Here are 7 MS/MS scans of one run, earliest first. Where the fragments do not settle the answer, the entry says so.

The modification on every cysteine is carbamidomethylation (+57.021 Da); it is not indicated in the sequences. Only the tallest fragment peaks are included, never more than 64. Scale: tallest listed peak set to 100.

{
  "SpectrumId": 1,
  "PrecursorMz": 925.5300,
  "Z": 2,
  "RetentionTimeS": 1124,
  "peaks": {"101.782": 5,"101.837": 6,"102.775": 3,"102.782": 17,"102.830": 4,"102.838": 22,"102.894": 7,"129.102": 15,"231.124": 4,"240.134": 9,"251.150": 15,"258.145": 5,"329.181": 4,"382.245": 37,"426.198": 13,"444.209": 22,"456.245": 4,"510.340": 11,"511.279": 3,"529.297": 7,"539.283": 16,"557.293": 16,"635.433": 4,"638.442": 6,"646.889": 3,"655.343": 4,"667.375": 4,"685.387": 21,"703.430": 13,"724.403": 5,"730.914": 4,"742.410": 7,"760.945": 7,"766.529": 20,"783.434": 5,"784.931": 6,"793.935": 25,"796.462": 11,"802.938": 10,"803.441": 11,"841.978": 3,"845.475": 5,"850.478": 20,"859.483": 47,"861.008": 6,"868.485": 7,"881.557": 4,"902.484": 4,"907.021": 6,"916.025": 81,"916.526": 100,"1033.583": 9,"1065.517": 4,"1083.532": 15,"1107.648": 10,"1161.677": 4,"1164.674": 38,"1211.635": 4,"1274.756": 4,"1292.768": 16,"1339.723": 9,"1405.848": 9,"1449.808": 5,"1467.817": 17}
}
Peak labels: 382.25 is y3 | 510.34 is y4 | 766.53 is y6 | 881.56 is y7 | 1107.65 is y9 | 1164.67 is y10 | 1292.77 is y11 | 646.89 is y11^2 | 1405.85 is y12 | 703.43 is y12^2 | 760.95 is y13^2 | 796.46 is y14^2 | 258.15 is b2 | 329.18 is b3 | 444.21 is b4 | 557.29 is b5 | 685.39 is b6 | 742.41 is b7 | 1083.53 is b10 | 1211.64 is b11 | 1339.72 is b12 | 1467.82 is b13 | 802.94 is b14^2 | 859.48 is b15^2 | 1274.76 is y11-H2O | 240.13 is b2-H2O | 426.20 is b4-H2O | 539.28 is b5-H2O | 667.38 is b6-H2O | 724.40 is b7-H2O | 1065.52 is b10-H2O | 1449.81 is b13-H2O | 793.94 is b14-H2O^2 | 850.48 is b15-H2O^2 | 529.30 is a5 | 916.03 is precursor-H2O^2 | 916.53 is precursor-NH3^2 | 251.15 is int HL | 803.44 is b14^2 isotope
Call: EKADIKGPEDKKKHLL isolated at M+1 (secure, 99%)

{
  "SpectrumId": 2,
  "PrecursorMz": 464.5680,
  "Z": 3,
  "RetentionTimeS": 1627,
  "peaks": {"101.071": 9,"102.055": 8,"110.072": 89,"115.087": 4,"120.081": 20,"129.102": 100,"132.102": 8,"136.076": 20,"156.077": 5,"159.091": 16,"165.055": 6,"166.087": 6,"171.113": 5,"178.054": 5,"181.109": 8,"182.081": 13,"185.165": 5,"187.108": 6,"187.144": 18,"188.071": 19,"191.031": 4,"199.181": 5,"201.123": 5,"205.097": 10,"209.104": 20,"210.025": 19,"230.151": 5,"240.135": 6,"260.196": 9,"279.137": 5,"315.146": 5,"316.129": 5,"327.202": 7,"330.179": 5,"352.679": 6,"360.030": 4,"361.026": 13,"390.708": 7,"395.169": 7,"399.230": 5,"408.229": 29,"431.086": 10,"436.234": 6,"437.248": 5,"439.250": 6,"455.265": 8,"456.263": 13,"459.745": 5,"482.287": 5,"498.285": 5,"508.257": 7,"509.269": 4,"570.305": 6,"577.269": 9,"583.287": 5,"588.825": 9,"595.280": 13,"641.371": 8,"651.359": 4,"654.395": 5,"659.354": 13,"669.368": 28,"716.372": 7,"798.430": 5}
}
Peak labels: 205.10 is y1 | 659.35 is y5 | 330.18 is y5^2 | 209.10 is b2 | 395.17 is b4 | 508.26 is b5 | 595.28 is b6 | 315.15 is y2-H2O | 316.13 is y2-NH3 | 583.29 is y10-NH3^2 | 577.27 is b6-H2O | 181.11 is a2 | 327.20 is int PTK | 455.27 is int PTKQ | 101.07 is Imm-Q | 110.07 is Imm-H | 159.09 is Imm-W
Call: HAADISHPTKQW isolated at M+1 (secure, 99%)

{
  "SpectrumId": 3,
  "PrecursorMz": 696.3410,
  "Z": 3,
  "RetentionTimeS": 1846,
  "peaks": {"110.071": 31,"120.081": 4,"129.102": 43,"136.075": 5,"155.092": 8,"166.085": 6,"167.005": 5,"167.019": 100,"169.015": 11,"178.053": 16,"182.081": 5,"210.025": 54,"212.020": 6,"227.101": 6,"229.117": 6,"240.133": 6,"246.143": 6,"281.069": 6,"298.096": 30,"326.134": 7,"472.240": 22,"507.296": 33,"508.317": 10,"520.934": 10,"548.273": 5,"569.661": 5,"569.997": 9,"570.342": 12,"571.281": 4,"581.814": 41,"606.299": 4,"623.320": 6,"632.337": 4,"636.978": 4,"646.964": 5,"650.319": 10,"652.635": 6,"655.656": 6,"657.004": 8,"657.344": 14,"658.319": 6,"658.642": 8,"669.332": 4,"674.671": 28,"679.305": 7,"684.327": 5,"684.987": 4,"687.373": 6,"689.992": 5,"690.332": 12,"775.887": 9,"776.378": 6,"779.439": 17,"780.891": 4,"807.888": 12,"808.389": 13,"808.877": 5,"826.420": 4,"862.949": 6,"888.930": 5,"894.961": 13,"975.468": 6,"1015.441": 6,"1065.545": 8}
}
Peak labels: 246.14 is y2 | 472.24 is y4 | 826.42 is y14^2 | 894.96 is y15^2 | 650.32 is y16^3 | 298.10 is b2 | 807.89 is b13^2 | 229.12 is y2-NH3 | 674.67 is precursor-CH4SO^3 | 689.99 is precursor-H2O^3 | 690.33 is precursor-NH3^3 | 110.07 is Imm-H | 808.39 is b13^2 isotope
Call: HCHQM[Oxidation]GVVHRDLKPENL isolated at M+1 (favoured, 75%)

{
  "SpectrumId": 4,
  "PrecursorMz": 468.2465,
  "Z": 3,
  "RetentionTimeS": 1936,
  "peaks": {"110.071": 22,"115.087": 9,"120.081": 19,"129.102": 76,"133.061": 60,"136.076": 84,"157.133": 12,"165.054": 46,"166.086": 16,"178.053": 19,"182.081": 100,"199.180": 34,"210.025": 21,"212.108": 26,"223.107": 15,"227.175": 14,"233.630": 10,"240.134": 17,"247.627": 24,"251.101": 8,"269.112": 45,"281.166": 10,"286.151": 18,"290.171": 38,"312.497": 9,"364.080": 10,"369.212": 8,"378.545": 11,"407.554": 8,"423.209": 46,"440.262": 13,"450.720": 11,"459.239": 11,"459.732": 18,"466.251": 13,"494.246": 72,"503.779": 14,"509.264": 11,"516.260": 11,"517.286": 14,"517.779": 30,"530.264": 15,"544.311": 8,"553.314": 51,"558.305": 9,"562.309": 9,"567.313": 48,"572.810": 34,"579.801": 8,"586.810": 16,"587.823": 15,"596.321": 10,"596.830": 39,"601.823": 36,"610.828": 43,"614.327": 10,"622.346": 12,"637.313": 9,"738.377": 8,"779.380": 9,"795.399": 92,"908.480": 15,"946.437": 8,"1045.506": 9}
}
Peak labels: 182.08 is y1 | 269.11 is y2 | 738.38 is y6 | 795.40 is y7 | 908.48 is y8 | 286.15 is b2 | 423.21 is b3 | 212.11 is b3^2 | 494.25 is b4 | 247.63 is b4^2 | 779.38 is b7 | 517.78 is b9^2 | 567.31 is b10^2 | 610.83 is b11^2 | 251.10 is y2-H2O | 459.24 is b8-H2O^2 | 459.73 is b8-NH3^2 | 509.26 is b9-NH3^2 | 558.31 is b10-H2O^2 | 601.82 is b11-H2O^2 | 466.25 is a4 | 110.07 is Imm-H | 136.08 is Imm-Y
Call: ERHAIGDRVVSY isolated at M+1 (secure, 98%)

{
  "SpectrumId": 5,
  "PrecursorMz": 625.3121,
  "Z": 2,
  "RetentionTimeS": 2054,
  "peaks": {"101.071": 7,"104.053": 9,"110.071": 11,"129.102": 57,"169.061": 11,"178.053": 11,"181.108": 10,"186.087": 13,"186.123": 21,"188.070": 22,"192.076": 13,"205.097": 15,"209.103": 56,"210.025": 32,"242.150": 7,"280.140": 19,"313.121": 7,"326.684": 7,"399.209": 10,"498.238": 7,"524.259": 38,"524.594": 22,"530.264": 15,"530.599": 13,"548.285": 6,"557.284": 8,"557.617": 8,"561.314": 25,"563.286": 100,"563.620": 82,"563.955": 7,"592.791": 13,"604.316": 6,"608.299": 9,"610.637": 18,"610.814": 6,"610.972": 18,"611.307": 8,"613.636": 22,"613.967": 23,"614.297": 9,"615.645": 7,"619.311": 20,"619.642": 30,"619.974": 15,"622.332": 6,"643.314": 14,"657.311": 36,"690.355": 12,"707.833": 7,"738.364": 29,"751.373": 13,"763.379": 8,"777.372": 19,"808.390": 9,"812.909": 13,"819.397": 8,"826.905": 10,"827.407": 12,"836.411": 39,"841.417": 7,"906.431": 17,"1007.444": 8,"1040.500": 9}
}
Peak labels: 313.12 is y2 | 498.24 is y4 | 841.42 is y7 | 1040.50 is y10 | 209.10 is b2 | 280.14 is b3 | 622.33 is b7 | 751.37 is b8 | 808.39 is b9 | 604.32 is b7-H2O | 181.11 is a2 | 104.05 is Imm-M | 110.07 is Imm-H
Call: AHAGATLEGKMY isolated at M+1 (probable, 85%)

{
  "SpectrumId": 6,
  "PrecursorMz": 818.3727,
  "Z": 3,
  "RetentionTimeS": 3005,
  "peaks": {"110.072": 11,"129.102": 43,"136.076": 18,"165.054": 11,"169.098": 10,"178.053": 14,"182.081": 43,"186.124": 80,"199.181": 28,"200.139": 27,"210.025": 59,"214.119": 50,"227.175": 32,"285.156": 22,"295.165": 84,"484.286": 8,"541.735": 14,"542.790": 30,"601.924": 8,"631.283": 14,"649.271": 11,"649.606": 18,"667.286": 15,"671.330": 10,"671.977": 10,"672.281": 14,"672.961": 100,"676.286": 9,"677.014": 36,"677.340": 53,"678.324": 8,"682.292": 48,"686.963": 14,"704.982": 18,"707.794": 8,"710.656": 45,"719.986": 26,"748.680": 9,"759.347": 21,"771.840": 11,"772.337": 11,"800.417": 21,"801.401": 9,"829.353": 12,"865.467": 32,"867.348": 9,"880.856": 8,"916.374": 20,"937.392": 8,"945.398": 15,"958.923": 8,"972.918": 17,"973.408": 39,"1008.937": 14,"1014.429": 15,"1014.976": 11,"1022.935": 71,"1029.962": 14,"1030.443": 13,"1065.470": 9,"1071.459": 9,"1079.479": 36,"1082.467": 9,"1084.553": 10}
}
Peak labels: 182.08 is y1 | 295.17 is y2 | 214.12 is b2 | 285.16 is b3 | 484.29 is b5 | 759.35 is b7 | 945.40 is b9 | 1082.47 is b10 | 541.74 is b10^2 | 672.28 is b12^2 | 707.79 is b13^2 | 771.84 is b14^2 | 829.35 is b15^2 | 973.41 is b18^2 | 1022.94 is b19^2 | 1079.48 is b20^2 | 1014.43 is b19-NH3^2 | 186.12 is a2 | 110.07 is Imm-H | 136.08 is Imm-Y | 772.34 is b14^2 isotope
Call: NVAKACDEGHCTAKDCAGVILY isolated at M+1 (secure, 99%)

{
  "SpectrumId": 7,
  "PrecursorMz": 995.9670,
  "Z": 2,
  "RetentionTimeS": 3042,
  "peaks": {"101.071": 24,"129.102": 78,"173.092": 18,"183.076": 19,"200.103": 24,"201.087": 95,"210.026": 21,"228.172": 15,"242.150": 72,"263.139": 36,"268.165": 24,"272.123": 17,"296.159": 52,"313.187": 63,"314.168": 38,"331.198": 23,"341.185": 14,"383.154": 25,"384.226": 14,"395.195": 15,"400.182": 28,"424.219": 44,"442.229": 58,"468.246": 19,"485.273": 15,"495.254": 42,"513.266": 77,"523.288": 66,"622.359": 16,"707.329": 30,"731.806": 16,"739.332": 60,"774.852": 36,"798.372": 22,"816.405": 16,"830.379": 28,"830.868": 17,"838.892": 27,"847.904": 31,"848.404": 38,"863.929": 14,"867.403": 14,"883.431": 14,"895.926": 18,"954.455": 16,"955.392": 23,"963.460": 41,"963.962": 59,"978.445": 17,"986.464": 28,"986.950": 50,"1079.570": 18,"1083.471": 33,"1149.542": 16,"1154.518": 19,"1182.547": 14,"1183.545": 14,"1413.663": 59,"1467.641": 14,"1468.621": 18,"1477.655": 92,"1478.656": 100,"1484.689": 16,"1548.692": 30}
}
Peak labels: 395.20 is y4 | 523.29 is y5 | 622.36 is y6 | 883.43 is y8 | 1149.54 is y10 | 1477.66 is y13 | 739.33 is y13^2 | 1548.69 is y14 | 774.85 is y14^2 | 838.89 is y15^2 | 201.09 is b2 | 314.17 is b3 | 442.23 is b4 | 513.27 is b5 | 978.45 is b9 | 1467.64 is b13 | 798.37 is b14^2 | 847.90 is b15^2 | 1413.66 is y13-CH4SO | 707.33 is y13-CH4SO^2 | 1484.69 is y14-CH4SO | 830.38 is y15-NH3^2 | 183.08 is b2-H2O | 296.16 is b3-H2O | 424.22 is b4-H2O | 495.25 is b5-H2O | 867.40 is b16-H2O^2 | 895.93 is b17-H2O^2 | 173.09 is a2 | 485.27 is a5 | 963.46 is precursor-CH4SO^2 | 986.46 is precursor-H2O^2 | 986.95 is precursor-NH3^2 | 200.10 is int QA | 228.17 is int VK | 242.15 is int LQ | 313.19 is int ALQ | 384.23 is int ALQA | 101.07 is Imm-Q | 848.40 is b15^2 isotope | 963.96 is precursor-CH4SO^2 isotope | 1478.66 is y13 isotope
Call: EALQAPACHENM[Oxidation]VKVGGY isolated at M+1 (secure, 99%)

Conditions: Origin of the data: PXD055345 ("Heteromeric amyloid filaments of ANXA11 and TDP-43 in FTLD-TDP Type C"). Sampled organism(s): Homo sapiens. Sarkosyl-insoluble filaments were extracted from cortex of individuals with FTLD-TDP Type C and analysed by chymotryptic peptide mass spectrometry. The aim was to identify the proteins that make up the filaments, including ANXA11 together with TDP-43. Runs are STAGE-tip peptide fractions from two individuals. The sample: material: prefrontal cortex, sarkosyl-insoluble filament extract; clinical group: FTLD-TDP type C; extract: sarkosyl-insoluble, chymotrypsin digest; fraction: 2. enzyme=chymotrypsin. The spectra come from Q Exactive Plus, and fragmentation was by HCD.